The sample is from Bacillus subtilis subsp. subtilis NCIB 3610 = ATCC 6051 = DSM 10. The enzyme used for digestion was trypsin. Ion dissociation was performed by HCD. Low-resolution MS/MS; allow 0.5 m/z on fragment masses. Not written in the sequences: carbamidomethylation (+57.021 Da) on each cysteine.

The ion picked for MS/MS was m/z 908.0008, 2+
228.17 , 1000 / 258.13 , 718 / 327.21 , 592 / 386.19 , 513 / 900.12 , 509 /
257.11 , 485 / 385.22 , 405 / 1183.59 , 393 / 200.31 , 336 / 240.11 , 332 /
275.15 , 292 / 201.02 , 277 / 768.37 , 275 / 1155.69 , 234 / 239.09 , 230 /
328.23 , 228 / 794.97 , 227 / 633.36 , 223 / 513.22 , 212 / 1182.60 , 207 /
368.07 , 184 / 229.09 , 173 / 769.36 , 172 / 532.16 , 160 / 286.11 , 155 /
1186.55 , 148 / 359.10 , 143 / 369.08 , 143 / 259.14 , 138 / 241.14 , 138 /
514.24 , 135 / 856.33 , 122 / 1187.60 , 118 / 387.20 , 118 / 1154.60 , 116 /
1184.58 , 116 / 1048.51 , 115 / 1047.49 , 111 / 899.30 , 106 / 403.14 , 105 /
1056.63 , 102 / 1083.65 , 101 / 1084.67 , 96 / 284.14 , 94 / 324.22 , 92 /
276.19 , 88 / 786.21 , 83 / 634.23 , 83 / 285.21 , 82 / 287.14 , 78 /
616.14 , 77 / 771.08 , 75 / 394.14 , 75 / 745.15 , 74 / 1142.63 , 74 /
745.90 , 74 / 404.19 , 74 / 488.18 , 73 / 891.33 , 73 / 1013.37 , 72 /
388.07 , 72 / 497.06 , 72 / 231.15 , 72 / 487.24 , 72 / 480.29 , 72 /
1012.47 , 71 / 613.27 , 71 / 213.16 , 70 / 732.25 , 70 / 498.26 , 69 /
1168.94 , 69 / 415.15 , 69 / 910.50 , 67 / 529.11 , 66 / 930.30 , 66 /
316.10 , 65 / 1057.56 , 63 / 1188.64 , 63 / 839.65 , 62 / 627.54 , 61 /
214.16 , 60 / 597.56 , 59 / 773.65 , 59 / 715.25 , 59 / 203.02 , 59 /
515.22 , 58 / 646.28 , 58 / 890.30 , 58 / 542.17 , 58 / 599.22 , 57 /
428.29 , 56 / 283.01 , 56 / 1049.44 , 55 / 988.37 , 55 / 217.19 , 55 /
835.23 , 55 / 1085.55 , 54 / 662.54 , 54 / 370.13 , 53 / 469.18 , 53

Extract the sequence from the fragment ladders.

The precursor appears at m/z 908.0008 with charge 2+; its neutral mass is 1813.987 Da.

y ions, from the C-terminus, starting at water plus a proton (19.018):
y2 275.15: +256.13 = a mass that would fit K/Q + K/Q
y3 403.14: +127.99 = K/Q
y4 532.16: +129.02 = E
y5 633.36: +101.20 = T
y6 732.25: +98.89 = V
y? 1047.49: +315.24 = a gap that could be E + W
Spacing between the final y ion and MH+: 767.50 = an unresolved gap

For the b series, read from the N-terminus and start from a proton (1.007):
b2 228.17: +227.16 = a gap that could be A + R, or K/Q + V, or L/I + N
b3 327.21: +99.04 = V
b4 513.22: +186.01 = W
b6 768.37: +255.15 = a gap that could be R + V
b8 1012.47: +244.10 = a gap that could be D + E, or F + P, or L/I + M, or M(+15.99) + P
b9 1083.65: +71.18 = A
b10 1182.60: +98.95 = V

The steps fix [227.16 Da]VW[255.15 Da][244.10 Da]AVTE(K/Q)[256.13 Da], where a mass stands for residues that they leave open.

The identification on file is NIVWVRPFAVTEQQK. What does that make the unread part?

NI weighs 227.127, for the gap of 227.16.
VR weighs 255.170, for the gap of 255.15.
PF weighs 244.121, for the gap of 244.10.
QK weighs 256.154, for the gap of 256.13.
Peptide mass: 1813.984 Da (calculated).

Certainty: 99%
Interpreted peaks:
ion	m/z
y2	275.15
y3	403.14
y4	532.16
y5	633.36
y6	732.25
y9	1047.49
b2	228.17
b3	327.21
b4	513.22
b6	768.37
b8	1012.47
b9	1083.65
b10	1182.60
y2-H2O	257.11
y2-NH3	258.13
y3-H2O	385.22
y3-NH3	386.19
y6-NH3	715.25
y10-NH3	1186.55
a10	1154.60
y3-NH3 iso1	387.20
y5 iso1	634.23
b6 iso1	769.36
y10-NH3 iso1	1187.60